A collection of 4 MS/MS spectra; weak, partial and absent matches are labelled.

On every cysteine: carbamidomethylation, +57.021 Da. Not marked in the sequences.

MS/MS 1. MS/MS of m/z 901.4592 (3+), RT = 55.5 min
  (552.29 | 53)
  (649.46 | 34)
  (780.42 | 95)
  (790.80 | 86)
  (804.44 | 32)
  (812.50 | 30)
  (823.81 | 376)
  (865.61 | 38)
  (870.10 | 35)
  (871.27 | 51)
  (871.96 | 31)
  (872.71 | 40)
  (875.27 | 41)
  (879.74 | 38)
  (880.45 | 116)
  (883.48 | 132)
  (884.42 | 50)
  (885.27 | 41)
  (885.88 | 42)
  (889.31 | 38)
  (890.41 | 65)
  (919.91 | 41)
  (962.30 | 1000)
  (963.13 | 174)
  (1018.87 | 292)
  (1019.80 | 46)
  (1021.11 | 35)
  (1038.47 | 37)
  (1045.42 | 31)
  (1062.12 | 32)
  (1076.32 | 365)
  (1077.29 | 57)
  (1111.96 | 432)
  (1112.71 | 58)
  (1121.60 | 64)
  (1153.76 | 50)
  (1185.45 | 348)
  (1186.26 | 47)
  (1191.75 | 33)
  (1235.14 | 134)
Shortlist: {"SFVM[Oxidation]ADLPGLIEGASDGVGLGHQFLR": "90%"}
PTMs: oxidation on M4
Molecular formula: C120H188N32O37S
Explained intensity: 64%
Bond coverage: 6 of 25
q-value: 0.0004
Ion assignments: 962.30: y19^2, 1018.87: y20^2, 1076.32: y21^2, 1111.96: y22^2, 1185.45: y23^2, 790.80: y23^3, 823.81: y24^3, 552.29: b5, 780.42: b7

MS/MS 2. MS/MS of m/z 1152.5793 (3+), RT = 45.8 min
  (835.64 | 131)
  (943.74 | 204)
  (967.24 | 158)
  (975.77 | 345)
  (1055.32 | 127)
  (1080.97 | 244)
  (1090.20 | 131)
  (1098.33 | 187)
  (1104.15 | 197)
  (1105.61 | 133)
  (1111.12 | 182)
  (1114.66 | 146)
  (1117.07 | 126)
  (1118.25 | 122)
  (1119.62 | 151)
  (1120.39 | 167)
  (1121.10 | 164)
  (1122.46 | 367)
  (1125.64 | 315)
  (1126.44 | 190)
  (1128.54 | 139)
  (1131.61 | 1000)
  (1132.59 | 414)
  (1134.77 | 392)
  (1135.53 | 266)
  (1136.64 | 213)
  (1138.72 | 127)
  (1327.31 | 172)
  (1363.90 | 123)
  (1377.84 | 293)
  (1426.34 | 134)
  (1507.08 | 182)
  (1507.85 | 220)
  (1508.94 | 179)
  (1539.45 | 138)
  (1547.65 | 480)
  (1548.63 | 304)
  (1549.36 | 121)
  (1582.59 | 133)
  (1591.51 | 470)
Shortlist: {"M[Oxidation]KSPFYSHLITLTNHYPFTLDEKDATIEK": "60%"}
Ion assignments: 835.64: y14^2, 1547.65: y26^2, 975.77: b16^2

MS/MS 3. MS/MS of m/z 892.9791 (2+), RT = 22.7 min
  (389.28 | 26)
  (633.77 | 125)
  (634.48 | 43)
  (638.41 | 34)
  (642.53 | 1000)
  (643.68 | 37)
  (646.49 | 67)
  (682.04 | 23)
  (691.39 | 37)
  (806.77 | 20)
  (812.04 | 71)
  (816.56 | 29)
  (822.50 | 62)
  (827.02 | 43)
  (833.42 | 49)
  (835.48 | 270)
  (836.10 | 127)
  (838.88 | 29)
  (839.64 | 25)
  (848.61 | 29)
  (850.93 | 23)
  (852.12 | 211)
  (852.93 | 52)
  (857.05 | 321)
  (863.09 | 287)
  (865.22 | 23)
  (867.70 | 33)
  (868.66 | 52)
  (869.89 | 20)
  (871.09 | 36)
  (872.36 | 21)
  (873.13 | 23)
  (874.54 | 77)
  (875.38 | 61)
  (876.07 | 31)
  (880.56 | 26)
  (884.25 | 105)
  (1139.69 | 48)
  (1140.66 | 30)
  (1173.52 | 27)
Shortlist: {"DGTLDPVIGRDKEITR": "90%"}
PTMs: none
Molecular formula: C75H129N23O27
Explained intensity: 47%
Bond coverage: 5 of 15
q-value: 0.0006
Ion assignments: 389.28: y3, 646.49: y5, 642.53: y11^2, 835.48: y15^2, 868.66: b9, 1139.69: b11, 633.77: y11-H2O^2, 884.25: parent-H2O^2, 1140.66: b11 isotope

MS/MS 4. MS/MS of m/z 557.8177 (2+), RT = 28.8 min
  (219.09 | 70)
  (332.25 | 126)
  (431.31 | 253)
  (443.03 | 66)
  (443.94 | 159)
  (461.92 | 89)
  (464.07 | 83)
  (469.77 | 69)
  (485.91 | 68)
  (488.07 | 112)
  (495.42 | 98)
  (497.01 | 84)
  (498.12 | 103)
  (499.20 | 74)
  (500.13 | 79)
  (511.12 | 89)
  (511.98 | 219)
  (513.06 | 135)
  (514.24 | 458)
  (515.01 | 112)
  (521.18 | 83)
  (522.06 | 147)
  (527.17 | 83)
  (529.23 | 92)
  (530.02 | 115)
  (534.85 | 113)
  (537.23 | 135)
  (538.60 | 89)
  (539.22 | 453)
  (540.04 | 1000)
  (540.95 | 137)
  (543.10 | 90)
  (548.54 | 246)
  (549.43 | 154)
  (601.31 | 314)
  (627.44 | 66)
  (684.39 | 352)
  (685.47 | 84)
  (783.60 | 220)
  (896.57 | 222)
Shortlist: {"AM[Oxidation]IVGIPNVGK": "99%"}
PTMs: oxidation on M2
Molecular formula: C49H87N13O14S
Explained intensity: 34%
Bond coverage: 5 of 10
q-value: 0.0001
Ion assignments: 514.24: y5, 627.44: y6, 684.39: y7, 783.60: y8, 896.57: y9, 219.09: b2, 332.25: b3, 431.31: b4, 488.07: b5, 601.31: b6, 685.47: y7 isotope

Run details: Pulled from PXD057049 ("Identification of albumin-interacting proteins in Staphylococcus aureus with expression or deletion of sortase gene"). The sample was taken from Staphylococcus aureus. Sample conditions: genotype: wild type; treatment: albumin bait; extract: albumin pull-down. Proteins were proteolysed with trypsin. Precursors were fragmented using CID; instrument: LTQ Orbitrap Elite. Fragment tolerance: 0.5 m/z.